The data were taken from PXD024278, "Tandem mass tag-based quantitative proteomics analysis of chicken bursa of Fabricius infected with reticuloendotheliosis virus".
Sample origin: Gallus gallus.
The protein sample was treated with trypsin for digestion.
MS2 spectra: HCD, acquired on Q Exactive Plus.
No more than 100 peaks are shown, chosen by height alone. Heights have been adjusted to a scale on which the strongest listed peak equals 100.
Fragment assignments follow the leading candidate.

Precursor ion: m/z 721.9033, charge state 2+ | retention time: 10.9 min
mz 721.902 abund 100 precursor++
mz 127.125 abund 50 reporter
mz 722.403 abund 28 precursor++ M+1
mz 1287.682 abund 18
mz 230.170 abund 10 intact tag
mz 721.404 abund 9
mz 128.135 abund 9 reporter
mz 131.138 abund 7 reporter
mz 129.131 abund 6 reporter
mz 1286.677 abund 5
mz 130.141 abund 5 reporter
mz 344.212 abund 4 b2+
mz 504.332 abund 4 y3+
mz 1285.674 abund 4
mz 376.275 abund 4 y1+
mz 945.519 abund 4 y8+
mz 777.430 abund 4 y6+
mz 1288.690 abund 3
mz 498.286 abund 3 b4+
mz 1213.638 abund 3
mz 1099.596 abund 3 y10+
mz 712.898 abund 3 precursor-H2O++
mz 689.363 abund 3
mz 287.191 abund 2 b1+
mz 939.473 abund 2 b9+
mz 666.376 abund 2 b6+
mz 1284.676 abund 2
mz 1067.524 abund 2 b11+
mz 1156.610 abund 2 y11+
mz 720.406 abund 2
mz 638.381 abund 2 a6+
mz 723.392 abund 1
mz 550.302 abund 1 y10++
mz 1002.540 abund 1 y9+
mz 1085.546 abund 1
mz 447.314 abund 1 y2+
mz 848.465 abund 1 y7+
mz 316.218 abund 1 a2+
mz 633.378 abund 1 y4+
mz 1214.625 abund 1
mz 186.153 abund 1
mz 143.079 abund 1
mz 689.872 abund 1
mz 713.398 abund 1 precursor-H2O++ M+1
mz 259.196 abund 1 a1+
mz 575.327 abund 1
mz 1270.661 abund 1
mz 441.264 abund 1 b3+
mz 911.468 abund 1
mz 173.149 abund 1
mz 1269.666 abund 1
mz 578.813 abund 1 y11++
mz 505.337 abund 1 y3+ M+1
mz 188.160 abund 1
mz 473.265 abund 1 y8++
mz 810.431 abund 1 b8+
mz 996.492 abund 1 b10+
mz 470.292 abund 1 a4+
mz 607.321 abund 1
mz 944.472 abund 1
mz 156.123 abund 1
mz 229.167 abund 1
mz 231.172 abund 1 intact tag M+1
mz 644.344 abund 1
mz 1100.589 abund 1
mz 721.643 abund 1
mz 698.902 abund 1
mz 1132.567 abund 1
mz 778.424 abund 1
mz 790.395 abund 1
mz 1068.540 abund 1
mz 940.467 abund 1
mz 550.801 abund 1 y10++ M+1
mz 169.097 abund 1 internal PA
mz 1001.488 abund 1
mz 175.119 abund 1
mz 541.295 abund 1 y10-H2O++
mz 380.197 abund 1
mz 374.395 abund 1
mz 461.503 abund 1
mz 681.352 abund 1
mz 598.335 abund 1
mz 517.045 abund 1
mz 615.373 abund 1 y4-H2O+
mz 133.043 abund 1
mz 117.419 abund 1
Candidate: [TMT6plex]-GGPGPAGSEGAK[TMT6plex] (confidence 99%)
PTMs: a TMT 6/10/11-plex tag on the N-terminus and a TMT 6/10/11-plex tag on K12
Molecular formula: C56[13C]8H105N15[15N]2O20
Theoretical neutral mass: 1441.7931 Da
Error: -0.7 ppm
Explained intensity: 80%
Bond coverage: 10 of 11
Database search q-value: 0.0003
Protein: Collagen alpha-1(III) chain (Fragments) (COL3A1, P12105)
Protein's organism: Gallus gallus
Precursor neutral mass: 1441.792 Da
Order not shown by the fragments: G7-S8